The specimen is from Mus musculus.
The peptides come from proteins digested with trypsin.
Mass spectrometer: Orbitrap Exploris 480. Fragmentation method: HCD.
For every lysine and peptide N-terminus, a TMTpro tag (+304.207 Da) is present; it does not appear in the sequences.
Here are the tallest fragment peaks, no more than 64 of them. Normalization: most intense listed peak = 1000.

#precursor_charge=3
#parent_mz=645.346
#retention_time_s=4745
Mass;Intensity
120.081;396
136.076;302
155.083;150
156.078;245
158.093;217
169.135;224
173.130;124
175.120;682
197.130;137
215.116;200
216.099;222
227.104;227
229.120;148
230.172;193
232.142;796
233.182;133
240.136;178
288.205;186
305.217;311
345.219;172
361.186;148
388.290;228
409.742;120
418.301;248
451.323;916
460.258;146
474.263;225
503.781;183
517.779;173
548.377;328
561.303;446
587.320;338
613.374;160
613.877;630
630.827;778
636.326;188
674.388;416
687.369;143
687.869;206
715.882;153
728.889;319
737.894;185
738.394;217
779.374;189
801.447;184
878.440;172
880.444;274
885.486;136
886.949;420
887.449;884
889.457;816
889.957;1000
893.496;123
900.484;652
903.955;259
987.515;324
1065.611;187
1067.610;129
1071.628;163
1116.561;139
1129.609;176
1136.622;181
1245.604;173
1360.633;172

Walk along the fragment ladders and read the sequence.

Precursor m/z = 645.346, charge = 3+, neutral mass = 1933.016 Da.

y series read C-terminus first; origin at water plus a proton (19.018):
y1 175.120: +156.102 = R
y2 232.142: +57.022 = G
y3 361.186: +129.044 = E
y4 460.258: +99.072 = V
y5 561.303: +101.045 = T
y6 674.388: +113.085 = L/I
y8 900.484: +226.096 = a gap, perhaps E + P
y9 987.515: +87.031 = S
y10 1116.561: +129.046 = E
y11 1245.604: +129.043 = E
y12 1360.633: +115.029 = D
What is left from the last y ion to MH+: 573.39 = a gap, perhaps L/I + R, after taking off the terminal +304.21

Reading, N- to C-terminus: [573.39]DEES[226.096]LTVEGR (unresolved stretches are given as masses). I and L are not distinguished.

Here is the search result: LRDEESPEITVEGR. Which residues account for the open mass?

- (tmtpro)-LR: calculated 573.392, observed 573.39
- PE: calculated 226.095, observed 226.096
Calculated mass 1933.008 Da; observed 1933.016 Da.

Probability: 99%
Peaks accounted for: 175.12 [y1]; 232.14 [y2]; 361.19 [y3]; 460.26 [y4]; 561.30 [y5]; 674.39 [y6]; 900.48 [y8]; 987.52 [y9]; 1116.56 [y10]; 1245.60 [y11]; 1360.63 [y12]; 418.30 [b1]; 345.22 [b3++]; 409.74 [b4++]; 474.26 [b5++]; 517.78 [b6++]; 630.83 [b8++]; 687.37 [b9++]; 737.89 [b10++]; 158.09 [y1-NH3]; 215.12 [y2-NH3]; 801.45 [b4-NH3]; 728.89 [b10-H2O++]; 305.22 [tag ion]; 687.87 [b9++ M+1]; 738.39 [b10++ M+1]